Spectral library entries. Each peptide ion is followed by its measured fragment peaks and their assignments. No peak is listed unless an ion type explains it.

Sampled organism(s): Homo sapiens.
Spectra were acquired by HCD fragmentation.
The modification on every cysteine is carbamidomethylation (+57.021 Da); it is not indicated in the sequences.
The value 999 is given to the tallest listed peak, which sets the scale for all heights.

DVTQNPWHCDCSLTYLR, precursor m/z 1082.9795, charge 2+
1) 175.1188: I = 235 <y1>
2) 187.1067: I = 232 <a2>
3) 215.1023: I = 331 <b2>
4) 230.1130: I = 659 <int TQ>
5) 316.1489: I = 161 <b3>
6) 344.1543: I = 221 <int TQN>
7) 552.3151: I = 207 <y4>
8) 558.2498: I = 331 <b5>
9) 662.7892: I = 339 <y10++>
10) 804.3549: I = 810 <y12++>
11) 824.3558: I = 129 <b7-NH3>
12) 861.3802: I = 280 <y13++>
13) 912.4590: I = 476 <y7>
14) 916.8889: I = 174 <y14-NH3++>
15) 975.9289: I = 287 <y15++>
16) 978.4355: I = 286 <b8>
17) 1025.4647: I = 233 <y16++>
18) 1027.4839: I = 262 <y8>
19) 1073.9784: I = 298 <precursor-H2O++>
20) 1074.4696: I = 905 <precursor-NH3++>
21) 1187.5160: I = 877 <y9>
22) 1324.5802: I = 868 <y10>
23) 1510.6597: I = 315 <y11>
24) 1607.7101: I = 999 <y12>
25) 1721.7506: I = 230 <y13>
Reliability: 0.99